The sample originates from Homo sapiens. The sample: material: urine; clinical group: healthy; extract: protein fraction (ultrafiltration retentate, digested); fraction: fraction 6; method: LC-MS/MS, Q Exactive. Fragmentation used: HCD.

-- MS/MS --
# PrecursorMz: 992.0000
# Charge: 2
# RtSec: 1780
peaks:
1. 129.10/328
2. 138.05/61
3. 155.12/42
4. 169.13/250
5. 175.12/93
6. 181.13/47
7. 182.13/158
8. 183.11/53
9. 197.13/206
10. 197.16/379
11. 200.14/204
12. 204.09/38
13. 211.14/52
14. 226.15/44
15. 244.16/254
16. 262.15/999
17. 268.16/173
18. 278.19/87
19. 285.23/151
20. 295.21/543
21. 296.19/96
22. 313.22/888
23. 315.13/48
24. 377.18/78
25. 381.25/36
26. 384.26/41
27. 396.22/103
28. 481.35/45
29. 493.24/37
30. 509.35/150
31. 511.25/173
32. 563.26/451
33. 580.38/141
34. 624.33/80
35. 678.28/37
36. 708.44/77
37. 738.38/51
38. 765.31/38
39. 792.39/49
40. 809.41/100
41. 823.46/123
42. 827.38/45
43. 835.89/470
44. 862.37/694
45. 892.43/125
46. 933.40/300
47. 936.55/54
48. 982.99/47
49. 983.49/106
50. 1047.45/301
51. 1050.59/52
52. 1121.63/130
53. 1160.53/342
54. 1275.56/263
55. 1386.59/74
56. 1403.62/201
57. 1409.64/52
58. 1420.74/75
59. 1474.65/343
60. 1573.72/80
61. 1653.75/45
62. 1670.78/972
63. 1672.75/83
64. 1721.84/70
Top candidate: KAIPVAQDLNAPSDWDSR (very high, 99%)
Monoisotopic mass: 1981.9858 Da | Matched intensity: 85% | Cleavages seen: 16 of 17 | Protein match: Osteopontin (SPP1, P10451) | Location: 203-220 | Protein's organism: Homo sapiens
Explained peaks: 169.13 = PV-CO internal; 175.12 = y1+; 182.13 = b2-H2O+; 183.11 = b2-NH3+; 197.13 = PV internal; 200.14 = b2+; 211.14 = IP internal; 262.15 = y2+; 268.16 = PVA internal; 285.23 = a3+; 295.21 = b3-H2O+; 313.22 = b3+; 315.13 = AQD internal; 377.18 = y3+; 381.25 = AIPV internal; 396.22 = PVAQ internal; 481.35 = a5+; 509.35 = b5+; 511.25 = PVAQD internal; 563.26 = y4+; 580.38 = b6+; 624.33 = PVAQDL internal; 678.28 = y5+; 708.44 = b7+; 765.31 = y6+; 823.46 = b8+; 827.38 = y15-NH3++; 835.89 = y15++; 862.37 = y7+; 892.43 = y16++; 933.40 = y8+; 936.55 = b9+; 982.99 = p-H2O++; 983.49 = p-NH3++; 1047.45 = y9+; 1050.59 = b10+; 1121.63 = b11+; 1160.53 = y10+; 1275.56 = y11+; 1386.59 = y12-NH3+; 1403.62 = y12+; 1420.74 = b14+; 1474.65 = y13+; 1573.72 = y14+; 1653.75 = y15-NH3+; 1670.78 = y15+; 1721.84 = b16+